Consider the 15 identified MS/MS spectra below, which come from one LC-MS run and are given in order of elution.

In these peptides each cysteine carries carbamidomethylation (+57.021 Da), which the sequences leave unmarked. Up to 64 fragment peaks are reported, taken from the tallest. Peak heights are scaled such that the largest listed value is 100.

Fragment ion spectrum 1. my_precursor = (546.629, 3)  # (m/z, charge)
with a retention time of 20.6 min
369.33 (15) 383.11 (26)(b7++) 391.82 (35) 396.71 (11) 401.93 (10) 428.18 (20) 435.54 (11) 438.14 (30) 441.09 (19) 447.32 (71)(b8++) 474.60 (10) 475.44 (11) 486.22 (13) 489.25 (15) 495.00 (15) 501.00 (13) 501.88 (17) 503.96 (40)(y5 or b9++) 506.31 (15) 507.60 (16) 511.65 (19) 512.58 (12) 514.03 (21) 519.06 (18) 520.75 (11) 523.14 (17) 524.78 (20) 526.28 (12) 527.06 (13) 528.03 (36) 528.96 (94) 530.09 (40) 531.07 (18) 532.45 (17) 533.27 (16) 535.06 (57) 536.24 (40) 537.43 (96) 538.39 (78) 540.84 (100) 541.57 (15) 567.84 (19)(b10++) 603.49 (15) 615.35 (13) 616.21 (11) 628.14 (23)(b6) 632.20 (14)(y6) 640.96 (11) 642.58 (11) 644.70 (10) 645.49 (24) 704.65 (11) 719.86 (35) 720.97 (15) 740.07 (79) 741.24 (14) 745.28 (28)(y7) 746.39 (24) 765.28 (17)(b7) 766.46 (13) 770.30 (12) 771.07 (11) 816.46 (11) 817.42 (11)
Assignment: RAEALSHQLQATQGK
Probability correct: 99%
Calculated monoisotopic mass: 1636.8645 Da | Observed mass: 1636.865 Da

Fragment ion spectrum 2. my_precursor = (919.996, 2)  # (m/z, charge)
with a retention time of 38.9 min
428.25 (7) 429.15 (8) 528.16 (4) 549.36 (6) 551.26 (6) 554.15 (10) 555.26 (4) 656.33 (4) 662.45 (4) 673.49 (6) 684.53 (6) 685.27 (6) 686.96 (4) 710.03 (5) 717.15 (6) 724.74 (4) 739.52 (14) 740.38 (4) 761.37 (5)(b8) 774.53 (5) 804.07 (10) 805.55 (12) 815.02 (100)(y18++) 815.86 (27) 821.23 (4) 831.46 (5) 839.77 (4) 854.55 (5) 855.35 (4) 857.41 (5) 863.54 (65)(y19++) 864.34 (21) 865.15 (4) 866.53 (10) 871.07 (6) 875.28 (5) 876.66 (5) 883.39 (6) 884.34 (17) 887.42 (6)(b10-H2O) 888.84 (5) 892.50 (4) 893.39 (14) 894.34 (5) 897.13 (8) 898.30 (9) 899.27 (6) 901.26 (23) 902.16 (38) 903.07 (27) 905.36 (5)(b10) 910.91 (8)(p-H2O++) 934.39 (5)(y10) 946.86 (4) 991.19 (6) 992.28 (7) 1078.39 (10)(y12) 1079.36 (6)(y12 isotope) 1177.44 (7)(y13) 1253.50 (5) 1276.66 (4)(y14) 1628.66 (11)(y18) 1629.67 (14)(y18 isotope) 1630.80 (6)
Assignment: IPPPSAVVSGPTATTAASSK
Probability correct: 90%
Calculated monoisotopic mass: 1837.9785 Da | Observed mass: 1837.977 Da

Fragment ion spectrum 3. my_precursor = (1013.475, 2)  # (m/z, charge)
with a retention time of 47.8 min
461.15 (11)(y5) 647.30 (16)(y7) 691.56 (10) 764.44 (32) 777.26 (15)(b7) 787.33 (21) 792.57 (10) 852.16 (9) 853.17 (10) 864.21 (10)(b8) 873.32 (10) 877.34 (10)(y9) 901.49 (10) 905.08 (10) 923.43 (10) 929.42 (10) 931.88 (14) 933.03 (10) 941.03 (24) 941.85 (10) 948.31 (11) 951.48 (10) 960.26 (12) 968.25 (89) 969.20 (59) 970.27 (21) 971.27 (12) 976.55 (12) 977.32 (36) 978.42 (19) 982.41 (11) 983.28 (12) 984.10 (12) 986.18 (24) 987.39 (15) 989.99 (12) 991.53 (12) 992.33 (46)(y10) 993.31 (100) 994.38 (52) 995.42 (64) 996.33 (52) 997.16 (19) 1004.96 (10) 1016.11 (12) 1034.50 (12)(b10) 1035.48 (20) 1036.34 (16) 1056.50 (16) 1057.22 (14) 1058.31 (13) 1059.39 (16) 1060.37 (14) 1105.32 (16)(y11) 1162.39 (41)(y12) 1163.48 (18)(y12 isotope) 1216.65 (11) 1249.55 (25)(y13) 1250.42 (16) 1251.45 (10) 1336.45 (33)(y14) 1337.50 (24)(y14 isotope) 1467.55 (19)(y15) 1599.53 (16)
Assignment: AQEVMMSSGIDTESVATAAK
Probability correct: 99%
Calculated monoisotopic mass: 2024.9395 Da | Observed mass: 2024.935 Da

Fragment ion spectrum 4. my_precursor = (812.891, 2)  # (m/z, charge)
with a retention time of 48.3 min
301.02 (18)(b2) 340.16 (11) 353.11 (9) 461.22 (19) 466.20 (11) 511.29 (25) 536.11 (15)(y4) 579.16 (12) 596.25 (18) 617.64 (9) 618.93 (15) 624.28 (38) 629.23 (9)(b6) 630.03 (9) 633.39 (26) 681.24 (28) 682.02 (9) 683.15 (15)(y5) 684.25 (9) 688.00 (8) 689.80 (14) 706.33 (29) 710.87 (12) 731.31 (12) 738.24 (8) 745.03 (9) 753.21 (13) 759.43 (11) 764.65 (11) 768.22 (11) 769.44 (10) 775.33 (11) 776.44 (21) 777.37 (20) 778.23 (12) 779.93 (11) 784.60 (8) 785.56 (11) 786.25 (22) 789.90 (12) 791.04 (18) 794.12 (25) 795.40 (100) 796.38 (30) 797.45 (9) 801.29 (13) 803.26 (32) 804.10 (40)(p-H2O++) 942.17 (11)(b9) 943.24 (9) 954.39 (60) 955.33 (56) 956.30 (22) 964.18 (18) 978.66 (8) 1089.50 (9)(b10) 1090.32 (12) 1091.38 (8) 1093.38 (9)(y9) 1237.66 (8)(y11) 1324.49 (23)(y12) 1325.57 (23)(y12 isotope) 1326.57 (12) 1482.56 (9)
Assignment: HYSSGPAELFFNQK
Probability correct: 99%
Calculated monoisotopic mass: 1623.7682 Da | Observed mass: 1623.767 Da

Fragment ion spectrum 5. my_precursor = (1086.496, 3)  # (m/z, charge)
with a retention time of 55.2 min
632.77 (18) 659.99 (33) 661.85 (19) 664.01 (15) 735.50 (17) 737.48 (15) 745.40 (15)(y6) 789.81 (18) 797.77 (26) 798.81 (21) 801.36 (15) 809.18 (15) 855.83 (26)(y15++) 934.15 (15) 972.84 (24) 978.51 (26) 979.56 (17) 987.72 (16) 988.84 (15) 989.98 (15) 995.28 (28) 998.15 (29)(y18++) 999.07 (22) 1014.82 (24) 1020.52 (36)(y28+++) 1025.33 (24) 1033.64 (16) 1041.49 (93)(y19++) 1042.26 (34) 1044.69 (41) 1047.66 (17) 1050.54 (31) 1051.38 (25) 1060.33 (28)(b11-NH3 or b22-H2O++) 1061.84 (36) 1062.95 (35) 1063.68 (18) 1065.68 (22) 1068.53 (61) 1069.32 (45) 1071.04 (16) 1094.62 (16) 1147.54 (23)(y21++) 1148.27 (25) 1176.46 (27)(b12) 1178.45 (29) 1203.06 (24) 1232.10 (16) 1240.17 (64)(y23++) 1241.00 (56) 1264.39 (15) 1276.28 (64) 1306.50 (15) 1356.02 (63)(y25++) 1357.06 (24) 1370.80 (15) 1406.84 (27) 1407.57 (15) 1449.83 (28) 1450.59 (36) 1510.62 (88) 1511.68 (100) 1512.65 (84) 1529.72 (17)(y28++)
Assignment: AGACSTCAGQLVSGEVDQSDGSFLDDNQIKK
Probability correct: 90%
Calculated monoisotopic mass: 3256.4612 Da | Observed mass: 3256.466 Da

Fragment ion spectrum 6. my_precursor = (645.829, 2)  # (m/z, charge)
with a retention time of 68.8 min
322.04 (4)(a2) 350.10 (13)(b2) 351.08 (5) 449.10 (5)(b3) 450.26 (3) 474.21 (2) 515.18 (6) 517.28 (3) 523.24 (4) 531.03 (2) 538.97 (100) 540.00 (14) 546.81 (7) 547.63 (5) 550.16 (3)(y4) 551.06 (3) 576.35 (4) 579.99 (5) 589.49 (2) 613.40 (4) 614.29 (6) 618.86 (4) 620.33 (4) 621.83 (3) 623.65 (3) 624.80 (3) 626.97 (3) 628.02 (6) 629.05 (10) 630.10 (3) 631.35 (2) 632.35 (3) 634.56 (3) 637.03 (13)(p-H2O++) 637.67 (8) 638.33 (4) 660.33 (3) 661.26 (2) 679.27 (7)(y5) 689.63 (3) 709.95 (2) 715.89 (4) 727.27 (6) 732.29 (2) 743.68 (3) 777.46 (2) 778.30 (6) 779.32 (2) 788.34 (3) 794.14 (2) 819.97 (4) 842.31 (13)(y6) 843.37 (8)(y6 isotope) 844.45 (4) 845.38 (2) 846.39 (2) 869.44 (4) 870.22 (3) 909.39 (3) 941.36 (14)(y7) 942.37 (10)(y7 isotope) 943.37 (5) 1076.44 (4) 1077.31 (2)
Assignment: YWVYEYLVR
Probability correct: 90%
Calculated monoisotopic mass: 1289.6445 Da | Observed mass: 1289.643 Da

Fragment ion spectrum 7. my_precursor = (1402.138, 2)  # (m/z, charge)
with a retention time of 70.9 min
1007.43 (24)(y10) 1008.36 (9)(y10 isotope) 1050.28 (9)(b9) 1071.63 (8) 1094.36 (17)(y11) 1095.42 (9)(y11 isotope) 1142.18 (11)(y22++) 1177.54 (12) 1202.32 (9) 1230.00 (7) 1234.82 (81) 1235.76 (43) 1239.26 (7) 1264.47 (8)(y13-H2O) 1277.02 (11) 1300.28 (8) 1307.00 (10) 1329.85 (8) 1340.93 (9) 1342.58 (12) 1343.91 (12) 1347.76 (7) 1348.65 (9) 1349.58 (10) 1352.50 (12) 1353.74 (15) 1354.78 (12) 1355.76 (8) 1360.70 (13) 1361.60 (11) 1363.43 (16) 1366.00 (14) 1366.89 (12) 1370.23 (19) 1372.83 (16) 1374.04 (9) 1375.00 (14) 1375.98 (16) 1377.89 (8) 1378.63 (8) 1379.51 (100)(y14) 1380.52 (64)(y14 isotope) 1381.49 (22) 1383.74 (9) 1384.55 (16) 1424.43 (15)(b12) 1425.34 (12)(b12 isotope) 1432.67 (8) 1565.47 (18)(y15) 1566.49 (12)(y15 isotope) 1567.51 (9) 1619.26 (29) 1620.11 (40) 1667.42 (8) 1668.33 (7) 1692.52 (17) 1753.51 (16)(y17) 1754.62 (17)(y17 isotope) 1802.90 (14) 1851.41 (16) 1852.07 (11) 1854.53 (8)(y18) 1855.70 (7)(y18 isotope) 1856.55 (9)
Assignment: MMEEPLAFTSTWPSTSPATTNGGYAR
Probability correct: 90%
Calculated monoisotopic mass: 2802.2629 Da | Observed mass: 2802.261 Da

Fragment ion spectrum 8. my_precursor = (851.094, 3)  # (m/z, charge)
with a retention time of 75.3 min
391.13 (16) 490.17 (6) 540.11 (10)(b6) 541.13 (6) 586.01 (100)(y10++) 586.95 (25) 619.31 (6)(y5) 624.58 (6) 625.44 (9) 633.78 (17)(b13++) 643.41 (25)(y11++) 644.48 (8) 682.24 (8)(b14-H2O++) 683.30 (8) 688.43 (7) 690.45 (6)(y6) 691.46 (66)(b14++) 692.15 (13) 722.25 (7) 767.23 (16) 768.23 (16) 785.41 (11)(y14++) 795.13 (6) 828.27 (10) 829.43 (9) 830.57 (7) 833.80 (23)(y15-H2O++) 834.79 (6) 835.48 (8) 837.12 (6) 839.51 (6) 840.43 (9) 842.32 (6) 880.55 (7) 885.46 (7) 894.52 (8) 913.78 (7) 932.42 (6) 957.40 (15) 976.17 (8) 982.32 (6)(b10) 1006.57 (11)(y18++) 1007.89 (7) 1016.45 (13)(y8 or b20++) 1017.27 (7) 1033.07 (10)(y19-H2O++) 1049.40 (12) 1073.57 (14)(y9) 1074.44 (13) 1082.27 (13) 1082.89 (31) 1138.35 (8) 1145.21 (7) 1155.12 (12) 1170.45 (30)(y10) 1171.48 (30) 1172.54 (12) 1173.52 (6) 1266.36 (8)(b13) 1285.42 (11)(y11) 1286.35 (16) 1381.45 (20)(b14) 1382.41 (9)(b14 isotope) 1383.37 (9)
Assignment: DKPAGAPETDNGLDPGYYAVFILK
Probability correct: 90%
Calculated monoisotopic mass: 2550.2642 Da | Observed mass: 2550.260 Da

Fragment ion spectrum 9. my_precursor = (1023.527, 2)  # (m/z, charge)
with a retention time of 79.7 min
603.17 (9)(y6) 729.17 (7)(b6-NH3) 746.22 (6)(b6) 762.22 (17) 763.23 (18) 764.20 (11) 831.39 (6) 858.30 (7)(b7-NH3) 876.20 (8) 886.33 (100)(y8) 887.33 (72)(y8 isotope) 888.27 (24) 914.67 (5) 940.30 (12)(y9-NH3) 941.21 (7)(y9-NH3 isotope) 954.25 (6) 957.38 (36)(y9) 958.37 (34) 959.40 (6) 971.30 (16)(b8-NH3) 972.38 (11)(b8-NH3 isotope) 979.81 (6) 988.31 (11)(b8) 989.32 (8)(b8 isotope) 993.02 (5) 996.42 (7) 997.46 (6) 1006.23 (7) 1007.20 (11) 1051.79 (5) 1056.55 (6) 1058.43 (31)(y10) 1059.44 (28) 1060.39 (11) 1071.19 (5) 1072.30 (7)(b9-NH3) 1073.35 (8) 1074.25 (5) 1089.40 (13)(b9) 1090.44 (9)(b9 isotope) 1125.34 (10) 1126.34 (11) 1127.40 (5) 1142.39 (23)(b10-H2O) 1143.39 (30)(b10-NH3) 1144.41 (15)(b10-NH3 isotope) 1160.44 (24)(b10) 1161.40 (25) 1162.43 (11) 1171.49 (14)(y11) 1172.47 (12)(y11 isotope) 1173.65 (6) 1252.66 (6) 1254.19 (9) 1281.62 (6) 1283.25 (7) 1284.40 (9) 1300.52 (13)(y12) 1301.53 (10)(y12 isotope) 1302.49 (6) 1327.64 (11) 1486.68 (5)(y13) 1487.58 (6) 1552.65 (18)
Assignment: AFNLNWEITAPWTGAQVK
Probability correct: 90%
Calculated monoisotopic mass: 2045.0371 Da | Observed mass: 2045.039 Da

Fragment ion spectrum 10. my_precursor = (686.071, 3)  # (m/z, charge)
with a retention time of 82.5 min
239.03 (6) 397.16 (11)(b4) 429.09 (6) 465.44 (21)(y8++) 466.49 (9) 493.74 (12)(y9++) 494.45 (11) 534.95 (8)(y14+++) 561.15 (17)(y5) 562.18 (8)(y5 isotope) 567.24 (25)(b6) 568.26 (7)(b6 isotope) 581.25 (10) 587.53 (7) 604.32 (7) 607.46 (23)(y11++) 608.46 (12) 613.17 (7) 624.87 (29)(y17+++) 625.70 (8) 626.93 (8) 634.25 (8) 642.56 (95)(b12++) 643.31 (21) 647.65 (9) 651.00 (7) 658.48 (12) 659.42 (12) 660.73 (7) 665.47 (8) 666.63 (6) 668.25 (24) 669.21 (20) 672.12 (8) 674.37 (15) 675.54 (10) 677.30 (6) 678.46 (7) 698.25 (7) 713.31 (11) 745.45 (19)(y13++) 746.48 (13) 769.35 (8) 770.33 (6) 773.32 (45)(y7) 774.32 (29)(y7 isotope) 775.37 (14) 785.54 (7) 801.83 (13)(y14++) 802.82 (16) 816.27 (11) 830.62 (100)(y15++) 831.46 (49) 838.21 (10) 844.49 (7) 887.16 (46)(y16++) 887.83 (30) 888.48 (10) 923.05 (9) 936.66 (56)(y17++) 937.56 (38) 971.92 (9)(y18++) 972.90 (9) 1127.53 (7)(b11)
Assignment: IAVIGLLYNLGRPDPFLGK
Probability correct: 99%
Calculated monoisotopic mass: 2055.1881 Da | Observed mass: 2055.191 Da

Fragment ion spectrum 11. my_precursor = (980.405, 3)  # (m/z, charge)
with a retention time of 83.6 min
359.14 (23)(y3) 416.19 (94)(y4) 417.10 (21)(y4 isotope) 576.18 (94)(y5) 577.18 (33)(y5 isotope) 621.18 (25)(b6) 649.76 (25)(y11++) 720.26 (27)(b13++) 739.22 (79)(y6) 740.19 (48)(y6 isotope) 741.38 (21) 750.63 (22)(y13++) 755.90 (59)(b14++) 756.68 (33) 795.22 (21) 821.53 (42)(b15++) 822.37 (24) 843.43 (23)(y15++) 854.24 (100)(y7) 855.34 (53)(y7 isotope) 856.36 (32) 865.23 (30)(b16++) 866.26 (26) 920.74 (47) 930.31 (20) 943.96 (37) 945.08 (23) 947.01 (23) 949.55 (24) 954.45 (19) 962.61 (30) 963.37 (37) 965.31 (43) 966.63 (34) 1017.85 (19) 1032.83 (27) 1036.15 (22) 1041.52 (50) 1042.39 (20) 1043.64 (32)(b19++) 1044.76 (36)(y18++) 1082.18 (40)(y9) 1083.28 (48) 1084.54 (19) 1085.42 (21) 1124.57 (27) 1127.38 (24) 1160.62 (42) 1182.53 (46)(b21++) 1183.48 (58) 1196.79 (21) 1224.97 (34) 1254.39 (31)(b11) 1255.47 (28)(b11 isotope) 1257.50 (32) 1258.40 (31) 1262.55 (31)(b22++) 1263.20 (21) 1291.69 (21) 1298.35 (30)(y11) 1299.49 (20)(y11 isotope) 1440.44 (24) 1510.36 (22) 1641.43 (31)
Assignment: DLSSFACAECLNAAMSEVEDYCGPSR
Probability correct: 90%
Calculated monoisotopic mass: 2938.1878 Da | Observed mass: 2938.193 Da

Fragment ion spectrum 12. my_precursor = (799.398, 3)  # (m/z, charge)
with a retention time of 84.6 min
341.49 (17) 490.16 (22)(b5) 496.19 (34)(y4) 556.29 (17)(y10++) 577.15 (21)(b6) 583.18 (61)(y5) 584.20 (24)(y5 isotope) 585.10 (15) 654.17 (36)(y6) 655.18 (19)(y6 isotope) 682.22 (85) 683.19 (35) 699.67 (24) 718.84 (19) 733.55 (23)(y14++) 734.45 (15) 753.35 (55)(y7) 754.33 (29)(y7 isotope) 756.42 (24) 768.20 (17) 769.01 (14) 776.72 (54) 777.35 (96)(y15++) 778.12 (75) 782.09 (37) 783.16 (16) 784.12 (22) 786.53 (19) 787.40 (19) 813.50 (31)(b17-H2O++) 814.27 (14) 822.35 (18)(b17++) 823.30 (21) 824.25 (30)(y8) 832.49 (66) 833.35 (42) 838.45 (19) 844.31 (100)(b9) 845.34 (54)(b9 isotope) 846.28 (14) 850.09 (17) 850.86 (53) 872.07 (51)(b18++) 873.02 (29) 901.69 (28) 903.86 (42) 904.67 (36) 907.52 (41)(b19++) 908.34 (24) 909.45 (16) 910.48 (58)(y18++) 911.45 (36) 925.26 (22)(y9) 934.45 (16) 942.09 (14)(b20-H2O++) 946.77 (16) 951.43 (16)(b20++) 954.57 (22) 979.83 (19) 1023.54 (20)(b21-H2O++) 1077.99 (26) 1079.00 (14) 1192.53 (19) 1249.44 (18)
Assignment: GVADFSPAVSPSGIWTAVASYGEK
Probability correct: 90%
Calculated monoisotopic mass: 2395.1696 Da | Observed mass: 2395.172 Da

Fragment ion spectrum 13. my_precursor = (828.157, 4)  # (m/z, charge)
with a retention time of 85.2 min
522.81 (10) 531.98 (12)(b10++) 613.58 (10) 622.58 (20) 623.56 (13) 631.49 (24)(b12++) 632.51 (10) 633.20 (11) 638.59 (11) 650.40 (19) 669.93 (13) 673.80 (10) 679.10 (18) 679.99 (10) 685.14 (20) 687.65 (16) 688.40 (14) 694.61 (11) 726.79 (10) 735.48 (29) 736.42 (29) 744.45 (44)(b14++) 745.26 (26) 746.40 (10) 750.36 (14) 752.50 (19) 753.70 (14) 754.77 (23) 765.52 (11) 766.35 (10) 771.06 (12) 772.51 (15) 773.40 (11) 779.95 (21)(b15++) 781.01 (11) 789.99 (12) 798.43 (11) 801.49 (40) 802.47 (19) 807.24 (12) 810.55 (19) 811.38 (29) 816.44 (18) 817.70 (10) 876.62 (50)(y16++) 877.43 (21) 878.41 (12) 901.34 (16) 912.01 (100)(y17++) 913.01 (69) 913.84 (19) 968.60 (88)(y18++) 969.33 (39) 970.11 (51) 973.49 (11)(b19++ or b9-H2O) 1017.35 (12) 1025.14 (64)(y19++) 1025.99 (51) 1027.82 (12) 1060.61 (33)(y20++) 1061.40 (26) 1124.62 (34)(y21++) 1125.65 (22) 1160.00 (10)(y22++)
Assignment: DKATSNICTAQALLANMAAMYAVYHGPEGLK
Probability correct: 90%
Calculated monoisotopic mass: 3308.5992 Da | Observed mass: 3308.599 Da

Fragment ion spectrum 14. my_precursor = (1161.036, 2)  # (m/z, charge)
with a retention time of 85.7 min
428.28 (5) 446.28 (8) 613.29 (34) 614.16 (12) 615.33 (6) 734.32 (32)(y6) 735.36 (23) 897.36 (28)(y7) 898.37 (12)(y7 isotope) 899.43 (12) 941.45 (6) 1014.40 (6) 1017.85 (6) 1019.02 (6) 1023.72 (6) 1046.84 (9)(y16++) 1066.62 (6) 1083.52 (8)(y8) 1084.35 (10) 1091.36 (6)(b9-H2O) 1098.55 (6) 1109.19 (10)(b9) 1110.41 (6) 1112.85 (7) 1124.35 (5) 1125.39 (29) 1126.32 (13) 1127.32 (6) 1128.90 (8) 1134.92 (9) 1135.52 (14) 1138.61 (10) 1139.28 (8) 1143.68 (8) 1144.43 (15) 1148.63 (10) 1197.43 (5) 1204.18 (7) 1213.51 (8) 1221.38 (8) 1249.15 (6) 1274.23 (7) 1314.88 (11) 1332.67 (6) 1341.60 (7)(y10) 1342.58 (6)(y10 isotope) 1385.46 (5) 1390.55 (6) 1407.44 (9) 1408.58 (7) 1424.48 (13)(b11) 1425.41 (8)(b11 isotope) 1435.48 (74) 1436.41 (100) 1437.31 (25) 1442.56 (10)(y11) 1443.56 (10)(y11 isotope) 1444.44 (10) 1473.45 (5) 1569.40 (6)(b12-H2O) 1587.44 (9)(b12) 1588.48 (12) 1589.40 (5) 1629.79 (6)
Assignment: EVADYDWTEEWYPLYLTK
Probability correct: 90%
Calculated monoisotopic mass: 2320.0576 Da | Observed mass: 2320.057 Da

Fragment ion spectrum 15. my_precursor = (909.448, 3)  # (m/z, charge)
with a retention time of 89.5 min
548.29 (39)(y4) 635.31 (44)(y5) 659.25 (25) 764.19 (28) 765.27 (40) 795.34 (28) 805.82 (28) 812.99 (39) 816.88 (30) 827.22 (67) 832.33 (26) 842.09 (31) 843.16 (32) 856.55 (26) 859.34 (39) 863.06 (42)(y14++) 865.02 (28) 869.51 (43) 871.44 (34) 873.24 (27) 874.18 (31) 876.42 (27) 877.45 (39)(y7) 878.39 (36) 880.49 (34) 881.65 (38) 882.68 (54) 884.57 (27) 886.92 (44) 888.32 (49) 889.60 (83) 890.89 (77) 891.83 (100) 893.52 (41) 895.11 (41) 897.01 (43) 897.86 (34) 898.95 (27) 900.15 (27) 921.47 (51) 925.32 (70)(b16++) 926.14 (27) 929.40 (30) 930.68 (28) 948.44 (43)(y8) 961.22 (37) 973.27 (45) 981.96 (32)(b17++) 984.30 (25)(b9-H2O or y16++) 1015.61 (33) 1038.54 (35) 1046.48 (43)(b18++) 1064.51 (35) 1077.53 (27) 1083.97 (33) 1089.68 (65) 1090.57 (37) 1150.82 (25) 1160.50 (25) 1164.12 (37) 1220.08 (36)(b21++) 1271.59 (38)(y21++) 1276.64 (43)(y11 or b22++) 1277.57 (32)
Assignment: NASENDEELREYSLQALESFLLR
Probability correct: 99%
Calculated monoisotopic mass: 2725.3195 Da | Observed mass: 2725.322 Da

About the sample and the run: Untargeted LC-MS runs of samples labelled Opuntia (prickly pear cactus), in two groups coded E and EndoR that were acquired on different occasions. The digestion used trypsin. The fragmentation method was CID. The fragment scans are low resolution (about ±0.5 m/z).